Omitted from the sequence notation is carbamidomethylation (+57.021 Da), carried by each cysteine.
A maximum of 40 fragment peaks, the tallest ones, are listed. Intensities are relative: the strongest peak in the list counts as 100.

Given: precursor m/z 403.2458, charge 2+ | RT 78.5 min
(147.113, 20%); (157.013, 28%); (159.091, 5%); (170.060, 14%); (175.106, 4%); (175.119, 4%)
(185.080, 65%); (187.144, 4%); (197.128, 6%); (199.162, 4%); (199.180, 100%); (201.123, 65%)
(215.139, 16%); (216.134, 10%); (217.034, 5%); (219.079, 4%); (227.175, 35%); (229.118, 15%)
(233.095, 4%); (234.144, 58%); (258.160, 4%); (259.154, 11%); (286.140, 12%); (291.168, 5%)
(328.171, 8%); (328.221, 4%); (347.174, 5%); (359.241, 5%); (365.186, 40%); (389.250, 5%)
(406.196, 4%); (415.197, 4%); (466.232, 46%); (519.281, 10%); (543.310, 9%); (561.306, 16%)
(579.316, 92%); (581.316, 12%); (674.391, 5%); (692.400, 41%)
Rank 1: LLLTMSK, 0.99
Error: -1.1 ppm; Share of listed intensity explained: 63%; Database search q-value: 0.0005; Protein's organism: Bdellovibrio bacteriovorus; Neutral mass: 804.477 Da; Order not shown by the fragments: none
Fragment ions:
y1: 147.113
y2: 234.144
y3: 365.186
y4: 466.232
y5: 579.316
y6: 692.400
b2: 227.175
y2-H2O: 216.134
y3-H2O: 347.174
y5-H2O: 561.306
y6-H2O: 674.391
a2: 199.180
internal LT-CO: 187.144
internal LT-H2O: 197.128
internal LT: 215.139
internal MS: 219.079
internal TM: 233.095
internal LLT: 328.221

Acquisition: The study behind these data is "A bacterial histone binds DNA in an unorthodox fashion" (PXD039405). The sample: organism: Bdellovibrio bacteriovorus; material: cells; extract: whole cell extract; method: Q Exactive, HCD, 120 min gradient. Digestion of the proteins employed trypsin. Fragmentation | HCD.